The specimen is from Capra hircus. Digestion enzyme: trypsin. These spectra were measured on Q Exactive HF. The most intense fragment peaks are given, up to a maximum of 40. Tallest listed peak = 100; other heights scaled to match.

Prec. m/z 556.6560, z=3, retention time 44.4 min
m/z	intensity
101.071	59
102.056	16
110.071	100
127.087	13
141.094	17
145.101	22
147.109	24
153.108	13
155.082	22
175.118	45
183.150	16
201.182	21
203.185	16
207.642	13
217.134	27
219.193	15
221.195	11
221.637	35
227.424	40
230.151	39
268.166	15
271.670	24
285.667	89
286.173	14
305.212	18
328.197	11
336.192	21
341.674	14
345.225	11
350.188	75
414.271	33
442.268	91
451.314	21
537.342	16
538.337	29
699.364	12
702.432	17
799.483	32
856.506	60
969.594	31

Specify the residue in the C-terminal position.
R, arginine.

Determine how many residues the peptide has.
Its length is 12 residues.

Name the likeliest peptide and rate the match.
[iTRAQ8plex]-HQELGPFPLGIR (confident)

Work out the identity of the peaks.
101.07 [imm Q], 102.06 [imm E], 110.07 [imm H], 127.09 [internal GP-CO], 155.08 [internal GP], 175.12 [y1], 221.64 [b1++], 268.17 [internal LGP], 285.67 [b2++], 305.21 [whole tag], 328.20 [y3-NH3], 341.67 [b3-NH3++], 345.23 [y3], 350.19 [b3++], 414.27 [a1], 442.27 [b1], 538.34 [y5-NH3], 699.36 [b3], 702.43 [y6], 799.48 [y7], 856.51 [y8], 969.59 [y9]